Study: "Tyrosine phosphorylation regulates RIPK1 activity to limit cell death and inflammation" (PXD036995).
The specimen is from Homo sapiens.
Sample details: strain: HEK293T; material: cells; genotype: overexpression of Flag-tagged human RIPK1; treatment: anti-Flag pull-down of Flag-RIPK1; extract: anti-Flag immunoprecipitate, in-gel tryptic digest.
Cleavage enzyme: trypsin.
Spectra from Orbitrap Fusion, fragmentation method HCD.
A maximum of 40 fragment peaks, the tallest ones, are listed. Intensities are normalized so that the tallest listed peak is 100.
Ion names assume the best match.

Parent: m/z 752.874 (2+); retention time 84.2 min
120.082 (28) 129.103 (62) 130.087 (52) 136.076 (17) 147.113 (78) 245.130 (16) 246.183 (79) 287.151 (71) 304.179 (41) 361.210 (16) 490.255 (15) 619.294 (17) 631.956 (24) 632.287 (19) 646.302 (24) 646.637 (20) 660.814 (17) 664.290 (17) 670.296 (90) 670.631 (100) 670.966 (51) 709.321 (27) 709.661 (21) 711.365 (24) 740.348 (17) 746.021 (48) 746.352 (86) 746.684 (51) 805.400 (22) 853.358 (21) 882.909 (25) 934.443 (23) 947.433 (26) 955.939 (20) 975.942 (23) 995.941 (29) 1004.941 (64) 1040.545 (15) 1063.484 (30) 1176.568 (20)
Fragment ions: 129.103 is y1-H2O | 130.087 is y1-NH3 | 147.113 is y1 | 246.183 is y2 | 361.210 is y3 | 490.255 is y4 | 619.294 is y5 | 805.400 is y7 | 934.443 is y8 | 1063.484 is y9 | 1176.568 is y10
First choice: LSQLEESVEEDVK (near certain, 99%)
Modifications: none | Share of listed intensity explained: 29% | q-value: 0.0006 | Source protein: Receptor-interacting serine/threonine-protein kinase 1 (RIPK1, Q13546) | Species: Homo sapiens | Measured neutral mass: 1503.733 Da